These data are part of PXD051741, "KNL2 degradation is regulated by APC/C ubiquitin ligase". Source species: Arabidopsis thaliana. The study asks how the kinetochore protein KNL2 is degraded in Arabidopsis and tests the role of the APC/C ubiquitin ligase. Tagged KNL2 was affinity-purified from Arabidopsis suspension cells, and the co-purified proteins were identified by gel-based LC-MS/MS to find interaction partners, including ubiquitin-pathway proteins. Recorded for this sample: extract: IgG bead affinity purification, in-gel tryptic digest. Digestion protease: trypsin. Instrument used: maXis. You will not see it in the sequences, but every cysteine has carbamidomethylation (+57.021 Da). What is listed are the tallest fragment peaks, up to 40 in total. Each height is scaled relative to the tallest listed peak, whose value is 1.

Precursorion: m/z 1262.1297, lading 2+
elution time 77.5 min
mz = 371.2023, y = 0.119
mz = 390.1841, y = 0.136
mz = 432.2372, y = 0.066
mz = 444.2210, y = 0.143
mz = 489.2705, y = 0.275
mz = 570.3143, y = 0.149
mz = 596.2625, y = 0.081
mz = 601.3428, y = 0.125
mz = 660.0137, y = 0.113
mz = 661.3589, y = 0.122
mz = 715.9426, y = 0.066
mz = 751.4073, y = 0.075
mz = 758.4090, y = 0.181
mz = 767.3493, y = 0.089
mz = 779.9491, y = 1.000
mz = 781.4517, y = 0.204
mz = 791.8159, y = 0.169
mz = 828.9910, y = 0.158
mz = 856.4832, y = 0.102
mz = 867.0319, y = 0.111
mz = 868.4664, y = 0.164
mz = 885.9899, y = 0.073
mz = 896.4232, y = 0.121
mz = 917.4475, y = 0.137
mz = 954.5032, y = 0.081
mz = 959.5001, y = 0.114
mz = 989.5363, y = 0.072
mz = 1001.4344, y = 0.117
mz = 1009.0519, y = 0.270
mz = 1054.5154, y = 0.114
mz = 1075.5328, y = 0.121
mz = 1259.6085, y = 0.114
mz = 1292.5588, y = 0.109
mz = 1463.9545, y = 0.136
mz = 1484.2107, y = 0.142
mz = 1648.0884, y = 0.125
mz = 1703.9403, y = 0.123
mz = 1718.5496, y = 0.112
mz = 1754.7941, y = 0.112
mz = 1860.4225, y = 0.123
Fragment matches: 432.2372 [y(4)], 767.3493 [y(7) +TM[+15.9949]S], 1054.5154 [y(10) +SSL], 1754.7941 [y(17)], 856.4832 [b(8)]
Peptide matches:
- AELLQTLSDANAELSSLTM[+15.9949]SLGDK (prob. 60%)
Neutral mass: 2522.245 Da